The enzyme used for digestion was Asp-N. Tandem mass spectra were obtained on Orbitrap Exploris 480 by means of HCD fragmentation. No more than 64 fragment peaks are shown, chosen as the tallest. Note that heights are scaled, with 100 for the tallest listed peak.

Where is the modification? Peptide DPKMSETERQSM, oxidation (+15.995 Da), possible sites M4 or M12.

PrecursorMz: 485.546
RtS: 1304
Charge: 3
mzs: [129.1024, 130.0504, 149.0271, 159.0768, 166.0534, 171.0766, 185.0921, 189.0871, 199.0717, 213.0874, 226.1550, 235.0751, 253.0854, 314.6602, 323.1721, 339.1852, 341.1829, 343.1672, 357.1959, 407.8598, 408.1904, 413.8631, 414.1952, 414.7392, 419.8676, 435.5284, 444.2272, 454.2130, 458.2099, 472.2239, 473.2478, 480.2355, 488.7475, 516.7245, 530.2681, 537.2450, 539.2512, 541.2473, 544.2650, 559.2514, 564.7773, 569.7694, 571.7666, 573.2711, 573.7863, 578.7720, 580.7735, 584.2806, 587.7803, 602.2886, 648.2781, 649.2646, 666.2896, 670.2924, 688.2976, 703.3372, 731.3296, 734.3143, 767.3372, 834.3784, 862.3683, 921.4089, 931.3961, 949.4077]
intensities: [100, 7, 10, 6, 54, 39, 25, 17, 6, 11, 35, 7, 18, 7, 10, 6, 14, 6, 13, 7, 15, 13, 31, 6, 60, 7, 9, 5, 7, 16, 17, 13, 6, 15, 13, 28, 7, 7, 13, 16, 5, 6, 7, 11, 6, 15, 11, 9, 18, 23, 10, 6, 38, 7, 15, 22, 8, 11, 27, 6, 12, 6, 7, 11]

Localization to M12 is in line with y1 at 166.0534, y4 at 537.2450 and y5 at 666.2896; localization to M4 is not. Site assignment: M12 (DPKMSETERQSM[+15.9949]).

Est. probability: 0.99
Peak identities: y1 at 166.0534; a2 at 185.0921; y2-CH4SO at 189.0871; b2 at 213.0874; y2-H2O at 235.0751; y2 at 253.0854; b3-H2O at 323.1721; b3 at 341.1829; internal PKM at 357.1959; a4 at 444.2272; b4-H2O at 454.2130; b4 at 472.2239; y4-CH4SO at 473.2478; y4 at 537.2450; b5-H2O at 541.2473; b5 at 559.2514; internal PKMSE at 573.2711; y5-CH4SO at 602.2886; y5-H2O at 648.2781; y5-NH3 at 649.2646; y5 at 666.2896; b6 at 688.2976; y6-CH4SO at 703.3372; y6 at 767.3372